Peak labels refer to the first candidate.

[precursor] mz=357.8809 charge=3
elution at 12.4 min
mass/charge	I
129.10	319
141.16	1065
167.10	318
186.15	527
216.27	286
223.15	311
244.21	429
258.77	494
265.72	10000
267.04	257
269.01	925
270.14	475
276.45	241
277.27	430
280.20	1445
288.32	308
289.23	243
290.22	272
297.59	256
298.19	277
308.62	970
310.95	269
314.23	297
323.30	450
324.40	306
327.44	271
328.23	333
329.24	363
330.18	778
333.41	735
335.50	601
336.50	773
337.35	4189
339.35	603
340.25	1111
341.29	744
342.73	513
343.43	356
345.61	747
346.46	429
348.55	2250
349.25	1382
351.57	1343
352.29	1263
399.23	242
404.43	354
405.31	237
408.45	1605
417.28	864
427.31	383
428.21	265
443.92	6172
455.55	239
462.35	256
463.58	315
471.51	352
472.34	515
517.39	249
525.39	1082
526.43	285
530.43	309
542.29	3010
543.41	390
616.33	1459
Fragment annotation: {"y4++": 265.72, "precursor-H2O+++": 352.29, "y7++": 408.45, "y3": 417.28, "b4": 427.31, "y8++": 443.92, "y4": 530.43, "b5": 542.29, "b5 13C": 543.41}
Sequence: K[+57.0215]AGIDINRK
P(correct): 0.50
Other possibilities: [+57.0215]-KAGIDINRK, 0.40; another sequence or form, 0.10
Positional isomers that this scan does not fully resolve.
From protein: Large ribosomal subunit protein bL20 (rplT, A6QHL2) | Neutral mass: 1070.621 Da

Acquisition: In terms of species, the sample is from Staphylococcus aureus subsp. aureus str. Newman. Experimental condition: strain: Newman; material: cells; medium: chemically defined medium without methionine; treatment: methionine addition after methionine deprivation; dose: 10 mM methionine; time: 60 min after methionine addition; method: Orbitrap Elite, label-free. The peptides result from digestion with trypsin. Fragmentation = CID. Expect fragment mass errors of up to 0.5 m/z.